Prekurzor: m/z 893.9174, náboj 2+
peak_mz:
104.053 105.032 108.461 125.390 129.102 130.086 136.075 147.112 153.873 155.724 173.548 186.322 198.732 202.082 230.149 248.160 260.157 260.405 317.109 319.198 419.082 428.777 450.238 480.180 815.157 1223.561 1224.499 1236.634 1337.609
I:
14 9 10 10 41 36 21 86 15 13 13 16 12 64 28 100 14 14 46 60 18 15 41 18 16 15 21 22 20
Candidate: NSDYASATREEIMATK (confidence 0.99)
Modified residues: none
Molecular formula: C73H119N21O29S
Cleavages seen: 9 of 15
Precursor neutral mass: 1785.820 Da
Peak assignments: 104.05 (imm M) | 129.10 (y(1)-H2O) | 130.09 (y(1)-NH3) | 136.08 (imm Y) | 147.11 (y(1)) | 202.08 (b(2)) | 230.15 (y(2)-H2O) | 248.16 (y(2)) | 317.11 (b(3)) | 319.20 (y(3)) | 450.24 (y(4)) | 480.18 (b(4)) | 1224.50 (b(11)) | 1236.63 (y(11)) | 1337.61 (b(12))

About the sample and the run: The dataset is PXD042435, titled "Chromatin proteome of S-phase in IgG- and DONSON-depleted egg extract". The sample was obtained from Xenopus laevis. Conditions of this sample: material: egg extract replicating chromatin; fraction: band 08. The protein sample was treated with trypsin for digestion. Data were collected on Orbitrap Fusion Lumos.